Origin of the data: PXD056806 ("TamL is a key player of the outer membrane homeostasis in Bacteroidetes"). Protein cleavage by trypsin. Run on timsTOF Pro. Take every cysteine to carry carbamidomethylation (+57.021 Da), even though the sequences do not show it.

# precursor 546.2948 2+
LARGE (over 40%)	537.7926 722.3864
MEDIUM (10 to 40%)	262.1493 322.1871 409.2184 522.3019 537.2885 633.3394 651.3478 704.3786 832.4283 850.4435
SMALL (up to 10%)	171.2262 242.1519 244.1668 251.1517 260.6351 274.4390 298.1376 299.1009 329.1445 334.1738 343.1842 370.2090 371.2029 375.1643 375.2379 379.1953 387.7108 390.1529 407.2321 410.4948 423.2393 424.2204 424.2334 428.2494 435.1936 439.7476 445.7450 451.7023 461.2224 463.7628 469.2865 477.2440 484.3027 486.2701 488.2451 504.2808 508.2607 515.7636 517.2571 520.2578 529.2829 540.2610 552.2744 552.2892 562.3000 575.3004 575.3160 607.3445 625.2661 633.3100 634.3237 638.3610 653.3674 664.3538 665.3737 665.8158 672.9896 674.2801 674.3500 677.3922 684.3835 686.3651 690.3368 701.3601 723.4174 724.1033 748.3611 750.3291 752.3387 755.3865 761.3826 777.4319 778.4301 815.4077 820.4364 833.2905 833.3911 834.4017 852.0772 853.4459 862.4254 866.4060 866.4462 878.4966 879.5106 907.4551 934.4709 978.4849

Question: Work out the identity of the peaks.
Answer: 322.1871 -> y2 +RF, 409.2184 -> y3 +S, 522.3019 -> y4 +I, 651.3478 -> y5 +E, 722.3864 -> y6 +A, 850.4435 -> y7 +Q, 242.1519 -> b2 +QL, 370.2090 -> b3 +Q, 463.7628 -> b8++, 633.3394 -> y5-H2O, 634.3237 -> y5-NH3, 704.3786 -> y6-H2O, 832.4283 -> y7-H2O, 423.2393 -> b4-H2O, 424.2204 -> b4-NH3, 552.2744 -> b5-H2O, 665.3737 -> b6-H2O, 537.2885 -> precursor-H2O++, 537.7926 -> precursor-NH3++, 329.1445 -> int. QAE, 486.2701 -> int. EISR

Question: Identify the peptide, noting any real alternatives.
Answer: QLQAEISRF (0.99)

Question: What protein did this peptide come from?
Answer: Periplasmic chaperone for outer membrane proteins Skp (SAMN05444388_108179, A0A1M5RKK8), residues 60 to 68.

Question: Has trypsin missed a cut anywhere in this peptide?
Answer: 1: after R8.